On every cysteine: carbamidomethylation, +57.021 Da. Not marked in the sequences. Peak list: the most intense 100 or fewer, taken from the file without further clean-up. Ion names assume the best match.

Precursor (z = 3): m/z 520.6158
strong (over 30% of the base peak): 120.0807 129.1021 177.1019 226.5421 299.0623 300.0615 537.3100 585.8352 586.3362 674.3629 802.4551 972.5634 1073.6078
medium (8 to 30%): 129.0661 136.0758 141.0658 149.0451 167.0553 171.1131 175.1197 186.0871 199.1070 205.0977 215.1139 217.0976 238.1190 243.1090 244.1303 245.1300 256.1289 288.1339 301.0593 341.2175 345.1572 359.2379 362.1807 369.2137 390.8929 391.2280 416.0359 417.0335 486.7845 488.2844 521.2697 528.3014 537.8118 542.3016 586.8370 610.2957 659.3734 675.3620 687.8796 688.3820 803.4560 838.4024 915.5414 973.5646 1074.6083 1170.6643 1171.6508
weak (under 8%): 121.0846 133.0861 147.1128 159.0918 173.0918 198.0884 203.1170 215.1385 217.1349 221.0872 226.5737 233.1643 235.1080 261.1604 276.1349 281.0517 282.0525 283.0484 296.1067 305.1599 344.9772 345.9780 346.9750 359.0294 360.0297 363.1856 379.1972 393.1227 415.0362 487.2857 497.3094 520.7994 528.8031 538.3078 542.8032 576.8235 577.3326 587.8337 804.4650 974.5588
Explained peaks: {"175.1197": "y1", "359.2379": "y3", "488.2844": "y4", "674.3629": "y5", "802.4551": "y6", "915.5414": "y7", "972.5634": "y8", "486.7845": "y8^2", "1073.6078": "y9", "537.3100": "y9^2", "1170.6643": "y10", "585.8352": "y10^2", "659.3734": "y11^2", "687.8796": "y12^2", "186.0871": "b3", "243.1090": "b4", "528.3014": "y9-18^2", "215.1139": "a4", "129.0661": "int. GA", "171.1131": "int. GL", "177.1019": "int. GF-28", "199.1070": "int. PT", "205.0977": "int. GF", "217.1349": "int. FP-28", "238.1190": "int. PTG-18", "245.1300": "int. FP", "256.1289": "int. PTG", "276.1349": "int. AGF", "369.2137": "int. PTGL", "497.3094": "int. PTGLK", "120.0807": "imm(F)", "159.0918": "imm(W)", "121.0846": "imm(F) iso1", "487.2857": "y8^2 iso1", "528.8031": "y9-18^2 iso1", "537.8118": "y9^2 iso1", "586.3362": "y10^2 iso1", "586.8370": "y10^2 iso2", "675.3620": "y5 iso1", "688.3820": "y12^2 iso1", "803.4560": "y6 iso1", "804.4650": "y6 iso2", "973.5646": "y8 iso1", "1074.6083": "y9 iso1"}
ID: GGAGFPTGLKWELAR [0.99]
Modifications: none
Molecular formula: C72H110N20O19
Calculated monoisotopic mass: 1558.8256 Da
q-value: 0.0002
Neutral mass: 1558.826 Da
Order not shown by the fragments: G1-A3, L13-A14

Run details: The sample derives from Fervidobacterium changbaicum. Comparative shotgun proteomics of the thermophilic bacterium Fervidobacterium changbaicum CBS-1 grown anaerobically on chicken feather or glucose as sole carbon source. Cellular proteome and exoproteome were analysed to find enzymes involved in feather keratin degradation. Sample details: strain: CBS-1; genome: CP026721. Digest: trypsin. For these measurements the instrument was Orbitrap Exploris 480.